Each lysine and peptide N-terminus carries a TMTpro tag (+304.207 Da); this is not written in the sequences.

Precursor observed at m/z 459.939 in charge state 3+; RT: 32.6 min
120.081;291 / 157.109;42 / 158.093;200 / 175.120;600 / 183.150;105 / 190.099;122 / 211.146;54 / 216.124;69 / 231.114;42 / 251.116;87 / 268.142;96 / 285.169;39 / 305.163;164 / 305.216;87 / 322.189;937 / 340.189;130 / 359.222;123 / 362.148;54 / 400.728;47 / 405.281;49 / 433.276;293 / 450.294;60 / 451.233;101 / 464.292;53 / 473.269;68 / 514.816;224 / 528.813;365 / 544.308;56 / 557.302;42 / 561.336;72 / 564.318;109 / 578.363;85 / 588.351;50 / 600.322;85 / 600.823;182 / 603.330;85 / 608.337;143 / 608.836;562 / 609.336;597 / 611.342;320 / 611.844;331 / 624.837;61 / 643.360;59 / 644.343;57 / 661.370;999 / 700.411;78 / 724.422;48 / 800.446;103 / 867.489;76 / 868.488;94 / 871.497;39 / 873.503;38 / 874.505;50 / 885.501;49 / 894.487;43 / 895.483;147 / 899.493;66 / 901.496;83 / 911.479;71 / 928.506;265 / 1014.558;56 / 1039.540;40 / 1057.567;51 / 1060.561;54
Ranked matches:
#1 QQRPLEFR 99%
Monoisotopic mass: 1376.7849 Da
Intensity explained: 56%
Cleavages seen: 7 of 7
Source protein: Myeloid leukemia factor 2 (Mlf2, Q99KX1)
Protein's organism: Mus musculus
Order not fixed by the main ion series: none
Fragment annotation:
  120.081 immonium F
  157.109 y1-H2O+
  158.093 y1-NH3+
  175.120 y1+
  183.150 int(PL-CO)
  211.146 int(PL)
  285.169 int(QR)
  305.163 y2-NH3+
  305.216 tag ion
  322.189 y2+
  340.189 int(PLE)
  359.222 b3++
  400.728 y6-NH3++
  405.281 a1+
  433.276 b1+
  451.233 y3+
  464.292 b5++
  473.269 y7++
  528.813 b6++
  544.308 b2-NH3+
  561.336 b2+
  564.318 y4+
  643.360 y5-H2O+
  644.343 y5-NH3+
  661.370 y5+
  700.411 b3-NH3+
  800.446 y6-NH3+
  928.506 y7-NH3+

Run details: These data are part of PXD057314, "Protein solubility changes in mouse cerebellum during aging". Material from Mus musculus was analysed. Conditions of this sample: run type: fraction series; material: cerebellum; fraction: 64. Digestion protease: trypsin. Fragmentation was carried out by HCD, with Orbitrap Exploris 480 as the instrument.